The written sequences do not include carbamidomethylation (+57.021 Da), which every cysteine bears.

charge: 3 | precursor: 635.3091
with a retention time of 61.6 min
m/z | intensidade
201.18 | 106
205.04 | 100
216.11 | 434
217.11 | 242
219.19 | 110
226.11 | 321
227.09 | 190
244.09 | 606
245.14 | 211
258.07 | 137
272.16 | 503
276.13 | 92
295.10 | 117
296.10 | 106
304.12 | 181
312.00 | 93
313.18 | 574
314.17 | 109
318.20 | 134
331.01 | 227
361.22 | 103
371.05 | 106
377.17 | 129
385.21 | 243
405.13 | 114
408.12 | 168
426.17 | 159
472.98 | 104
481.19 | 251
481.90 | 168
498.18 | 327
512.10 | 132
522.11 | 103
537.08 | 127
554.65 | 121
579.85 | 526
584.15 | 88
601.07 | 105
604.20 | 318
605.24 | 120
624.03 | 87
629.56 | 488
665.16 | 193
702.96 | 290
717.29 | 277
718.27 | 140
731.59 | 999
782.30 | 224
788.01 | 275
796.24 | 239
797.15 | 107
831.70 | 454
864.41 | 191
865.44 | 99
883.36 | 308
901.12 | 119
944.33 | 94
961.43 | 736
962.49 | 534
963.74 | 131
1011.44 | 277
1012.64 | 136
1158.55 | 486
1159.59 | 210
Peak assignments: 295.10: b2+, 361.22: y3+, 408.12: b3+, 481.19: y8++, 537.08: b4+, 554.65: y9++, 604.20: y5+, 605.24: y5+ 13C, 629.56: parent-H2O+++, 665.16: b5+, 717.29: y6+, 718.27: y6+ 13C, 796.24: b6+, 797.15: b6+ 13C, 864.41: y7+, 961.43: y8+, 962.49: y8+ 13C
Likeliest peptide: M[Oxidation]FIEQMFPFINESVR
Estimated confidence: confident
Modifications: oxidation on M1; Explained intensity: 28%; Cleavages seen: 10 of 14; Source protein: Antilisterial bacteriocin subtilosin biosynthesis protein AlbA (albA, P71011); Location: 1-15; Observed mass: 1902.905 Da; Residues the ladder does not order: M1-F2, N11-E12, S13-R15

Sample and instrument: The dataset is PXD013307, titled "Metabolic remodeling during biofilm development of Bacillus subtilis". The sample material stems from Bacillus subtilis subsp. subtilis NCIB 3610 = ATCC 6051 = DSM 10. Recorded for this sample: strain: NCIB 3610; material: pellicle biofilm cells; time: 28 h. Enzymatic digestion was performed using trypsin. Precursor fragmentation: HCD. Low-resolution MS/MS; allow 0.5 m/z on fragment masses.